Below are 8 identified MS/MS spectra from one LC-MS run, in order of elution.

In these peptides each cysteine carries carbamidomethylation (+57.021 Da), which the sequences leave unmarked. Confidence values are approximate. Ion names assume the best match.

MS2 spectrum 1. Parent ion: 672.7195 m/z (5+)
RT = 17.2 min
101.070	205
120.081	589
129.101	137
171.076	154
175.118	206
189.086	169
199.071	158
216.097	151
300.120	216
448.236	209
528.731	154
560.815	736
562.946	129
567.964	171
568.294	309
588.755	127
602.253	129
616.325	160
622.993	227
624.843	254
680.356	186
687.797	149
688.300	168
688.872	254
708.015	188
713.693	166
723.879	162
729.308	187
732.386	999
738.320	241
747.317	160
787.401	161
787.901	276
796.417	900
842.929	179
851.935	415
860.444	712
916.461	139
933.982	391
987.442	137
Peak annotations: Imm-Q = 101.070, Imm-F = 120.081, y1 = 175.118, a2 = 189.086, b2-H2O = 199.071, internal SQ = 216.097, b3-H2O = 300.120, y7^2+ = 448.236, y9^2+ = 560.815, b11-H2O^2+ = 602.253, y10-NH3^2+ = 616.325, y15^3+ = 622.993, y10^2+ = 624.843, y11-NH3^2+ = 680.356, y11^2+ = 688.872, y18^3+ = 713.693, y12-NH3^2+ = 723.879, y12^2+ = 732.386, b14-H2O^2+ = 738.320, b14^2+ = 747.317, y13-NH3^2+ = 787.901, y13^2+ = 796.417, y14-NH3^2+ = 851.935, y14^2+ = 860.444, y15^2+ = 933.982
Best match: ESTPHHTSQSEGNTFQQSQQPKPHLCGRR
ID confidence: probable
Runners-up: none

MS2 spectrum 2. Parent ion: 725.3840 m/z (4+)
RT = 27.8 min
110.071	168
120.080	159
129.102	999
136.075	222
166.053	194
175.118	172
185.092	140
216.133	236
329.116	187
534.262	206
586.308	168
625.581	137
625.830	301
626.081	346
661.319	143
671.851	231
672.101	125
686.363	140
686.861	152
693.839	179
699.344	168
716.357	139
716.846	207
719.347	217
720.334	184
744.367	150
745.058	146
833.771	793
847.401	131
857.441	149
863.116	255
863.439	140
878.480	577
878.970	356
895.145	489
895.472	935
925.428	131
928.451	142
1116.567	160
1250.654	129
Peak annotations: y1 = 175.118, b2 = 216.133, y12^2+ = 586.308, y14^2+ = 686.363, y14^2+ M+1 = 686.861, b14-NH3^2+ = 699.344, y25^3+ = 833.771, y18^2+ = 878.480, b9 = 928.451, y22^2+ = 1116.567
Best match: SKPSPGICTSKPSSILSGSSSVPATPGRR
ID confidence: probable
Runners-up: none

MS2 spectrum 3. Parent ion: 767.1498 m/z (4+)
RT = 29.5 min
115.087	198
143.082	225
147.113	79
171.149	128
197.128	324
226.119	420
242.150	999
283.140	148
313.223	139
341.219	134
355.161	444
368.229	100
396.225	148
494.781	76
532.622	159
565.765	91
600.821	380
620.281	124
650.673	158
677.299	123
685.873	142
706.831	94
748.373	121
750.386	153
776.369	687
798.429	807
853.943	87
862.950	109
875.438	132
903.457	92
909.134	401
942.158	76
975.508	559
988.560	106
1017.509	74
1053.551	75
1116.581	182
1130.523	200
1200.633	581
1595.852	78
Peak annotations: a2 = 115.087, b2 = 143.082, y1 = 147.113, internal VP = 197.128, internal PQ = 226.119, b3 = 242.150, internal PQG = 283.140, y3-H2O = 313.223, b4 = 341.219, internal PQE = 355.161, internal PQGL = 396.225, y9^2+ = 494.781, y15^3+ = 532.622, y11^2+ = 600.821, internal PQEHQ = 620.281, y18^3+ = 650.673, internal PQEHQG = 677.299, y13^2+ = 685.873, y15^2+ = 798.429, y16-H2O^2+ = 853.943, y16^2+ = 862.950, y25^3+ = 909.134, y26^3+ = 942.158, y18^2+ = 975.508, y9 = 988.560, b10 = 1017.509, y20^2+ = 1053.551, b11 = 1116.581, y11 = 1200.633, y15 = 1595.852
Best match: AAVVPQEHQGVPQEPQGLPDQQASRSALK
ID confidence: probable
Runners-up: none

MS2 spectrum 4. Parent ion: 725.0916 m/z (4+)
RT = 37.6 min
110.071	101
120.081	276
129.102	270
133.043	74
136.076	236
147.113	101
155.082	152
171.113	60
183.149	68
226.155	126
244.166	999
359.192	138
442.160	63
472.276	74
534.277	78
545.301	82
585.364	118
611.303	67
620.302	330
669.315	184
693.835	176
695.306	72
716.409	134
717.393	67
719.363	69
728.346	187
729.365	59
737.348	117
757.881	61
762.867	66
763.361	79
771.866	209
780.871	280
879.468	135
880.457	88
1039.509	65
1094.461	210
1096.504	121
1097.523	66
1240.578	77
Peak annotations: Imm-F = 120.081, y1-H2O = 129.102, Imm-C(cam) = 133.043, Imm-Y = 136.076, y1 = 147.113, internal PG = 155.082, y2-H2O = 226.155, y2 = 244.166, y3 = 359.192, y4 = 472.276, b12^2+ = 534.277, b6 = 545.301, y5 = 585.364, b14-H2O^2+ = 611.303, b14^2+ = 620.302, y12^2+ = 669.315, b15^2+ = 693.835, y6 = 716.409, b16-H2O^2+ = 728.346, b16^2+ = 737.348, b17-H2O^2+ = 771.866, b17^2+ = 780.871, y7 = 879.468, y8 = 1039.509, y9 = 1096.504, y11 = 1240.578
Best match: KGSSGKPGVGPDGDFSSPGSGCYMLLDPK
ID confidence: confident
Runners-up: none

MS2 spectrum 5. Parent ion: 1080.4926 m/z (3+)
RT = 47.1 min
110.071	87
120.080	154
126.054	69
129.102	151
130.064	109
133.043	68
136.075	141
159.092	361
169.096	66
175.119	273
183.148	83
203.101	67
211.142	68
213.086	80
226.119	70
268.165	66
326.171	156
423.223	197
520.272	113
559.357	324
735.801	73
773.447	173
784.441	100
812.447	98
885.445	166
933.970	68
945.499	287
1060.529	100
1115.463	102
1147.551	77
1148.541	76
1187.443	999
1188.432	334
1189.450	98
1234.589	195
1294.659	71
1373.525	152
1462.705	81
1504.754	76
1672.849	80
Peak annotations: Imm-C(cam) = 133.043, Imm-Y = 136.075, Imm-W = 159.092, y1 = 175.119, internal PL-CO = 183.148, internal PL = 211.142, internal PLD = 326.171, a3 = 423.223, y5 = 559.357, b12^2+ = 735.801, y7 = 773.447, y17^2+ = 885.445, y18^2+ = 933.970, y9 = 945.499, y10 = 1060.529, y11 = 1147.551, b10 = 1187.443, y12 = 1234.589, b11 = 1373.525, y14 = 1462.705, y16 = 1672.849
Best match: MRYACSSSEDWPPPLDISSDGDVDATVLR
ID confidence: probable
Runners-up: none

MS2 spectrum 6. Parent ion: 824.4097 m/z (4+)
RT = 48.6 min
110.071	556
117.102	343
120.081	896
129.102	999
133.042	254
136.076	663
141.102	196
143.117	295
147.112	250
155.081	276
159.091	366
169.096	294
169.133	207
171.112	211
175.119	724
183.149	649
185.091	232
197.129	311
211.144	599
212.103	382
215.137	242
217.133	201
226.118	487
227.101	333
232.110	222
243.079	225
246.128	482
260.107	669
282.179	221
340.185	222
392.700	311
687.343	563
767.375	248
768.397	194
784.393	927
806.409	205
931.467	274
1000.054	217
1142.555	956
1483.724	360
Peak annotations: Imm-F = 120.081, Imm-C(cam) = 133.042, y1 = 175.119, a2 = 232.110, b2 = 260.107, y7^2+ = 392.700, y6 = 687.343, y7-NH3 = 767.375, y7 = 784.393, y14^2+ = 806.409, y8 = 931.467, y10 = 1142.555, y13 = 1483.724
Best match: VCLTGGSETNEFKFLKPIMPNFPPQGTER
ID confidence: probable
Runners-up: none

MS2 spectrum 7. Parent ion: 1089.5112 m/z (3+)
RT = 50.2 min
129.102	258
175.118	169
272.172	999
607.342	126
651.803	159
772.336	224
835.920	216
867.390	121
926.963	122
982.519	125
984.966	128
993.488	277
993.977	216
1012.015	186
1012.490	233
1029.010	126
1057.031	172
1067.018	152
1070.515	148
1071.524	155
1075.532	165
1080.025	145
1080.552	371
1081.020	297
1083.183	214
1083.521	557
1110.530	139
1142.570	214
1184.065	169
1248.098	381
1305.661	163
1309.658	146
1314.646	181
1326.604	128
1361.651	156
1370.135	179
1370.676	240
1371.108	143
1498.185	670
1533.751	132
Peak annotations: y1 = 175.118, y2 = 272.172, y6 = 772.336, b16^2+ = 835.920, y14^2+ = 867.390, b18-H2O^2+ = 926.963, b19-NH3^2+ = 984.966, b19^2+ = 993.488, b20^2+ = 1029.010, parent-H2O^3+ = 1083.521, b21^2+ = 1110.530, b22^2+ = 1184.065, b23^2+ = 1248.098, b14 = 1370.676, b27^2+ = 1498.185, b15 = 1533.751
Best match: GATTQGLRSAEQAVYHSIDAYFQPCQDPR
ID confidence: probable
Runners-up: none

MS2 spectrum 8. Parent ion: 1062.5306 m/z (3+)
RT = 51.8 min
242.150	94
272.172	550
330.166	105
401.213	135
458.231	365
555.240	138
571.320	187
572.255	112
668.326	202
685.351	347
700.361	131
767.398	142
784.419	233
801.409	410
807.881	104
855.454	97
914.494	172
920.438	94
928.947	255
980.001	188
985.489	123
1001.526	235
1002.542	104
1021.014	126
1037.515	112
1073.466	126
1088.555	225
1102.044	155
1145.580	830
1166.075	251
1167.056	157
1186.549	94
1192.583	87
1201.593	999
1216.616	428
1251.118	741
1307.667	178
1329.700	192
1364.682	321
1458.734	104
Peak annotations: internal LQ = 242.150, y2 = 272.172, b3 = 330.166, y3 = 401.213, b5-NH3 = 555.240, y5 = 571.320, b6-NH3 = 668.326, b6 = 685.351, y6 = 700.361, b7-NH3 = 767.398, b7 = 784.419, y7 = 801.409, b14^2+ = 807.881, b8 = 855.454, y8 = 914.494, b16-NH3^2+ = 920.438, b16^2+ = 928.947, y18^2+ = 980.001, b17^2+ = 985.489, y9 = 1001.526, b18^2+ = 1021.014, y19^2+ = 1037.515, y10 = 1088.555, y20^2+ = 1102.044, y11 = 1145.580, y21^2+ = 1166.075, y22-H2O^2+ = 1192.583, y22^2+ = 1201.593, y12 = 1216.616, y23^2+ = 1251.118, y24^2+ = 1307.667, y13 = 1329.700, b25^2+ = 1364.682, y14 = 1458.734
Best match: TDLQNLVAQEDARCLELAGSSITELGEPR
ID confidence: confident
Runners-up: none

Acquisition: Conditions of this sample: run type: standard. Peptides were fragmented with HCD. Material: synthetic peptides.